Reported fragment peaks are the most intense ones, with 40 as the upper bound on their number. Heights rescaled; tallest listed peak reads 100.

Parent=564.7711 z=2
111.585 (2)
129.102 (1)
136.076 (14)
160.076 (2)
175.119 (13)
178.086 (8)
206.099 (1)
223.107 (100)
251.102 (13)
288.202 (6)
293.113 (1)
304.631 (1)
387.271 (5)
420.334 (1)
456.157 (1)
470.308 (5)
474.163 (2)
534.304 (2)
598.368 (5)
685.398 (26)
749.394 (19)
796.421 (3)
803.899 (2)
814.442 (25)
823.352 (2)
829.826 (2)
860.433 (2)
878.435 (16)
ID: SYESQM(+15.99)VIR [high]
Calculated mass: 1127.5281 Da
Error: -0.4 ppm
Intensity explained: 90%
Protein: StAR-related lipid transfer protein 7, mitochondrial (STARD7, Q9NQZ5)
Taxon: Homo sapiens
Observed mass: 1127.528 Da
Order not fixed by the main ion series: S1-Y2, S4-Q5
Matched peaks:
111.585 (2) none
129.102 (1) none
136.076 (14) Imm-Y
160.076 (2) none
175.119 (13) y1
178.086 (8) none
206.099 (1) none
223.107 (100) a2
251.102 (13) b2
288.202 (6) y2
293.113 (1) int. YE
304.631 (1) none
387.271 (5) y3
420.334 (1) none
456.157 (1) none
470.308 (5) y4-CH4SO
474.163 (2) none
534.304 (2) y4
598.368 (5) y5-CH4SO
685.398 (26) y6-CH4SO
749.394 (19) y6
796.421 (3) none
803.899 (2) none
814.442 (25) y7-CH4SO
823.352 (2) none
829.826 (2) none
860.433 (2) y7-H2O
878.435 (16) y7

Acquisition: Species: Homo sapiens. The peptides come from proteins digested with trypsin. The spectra were recorded with HCD fragmentation.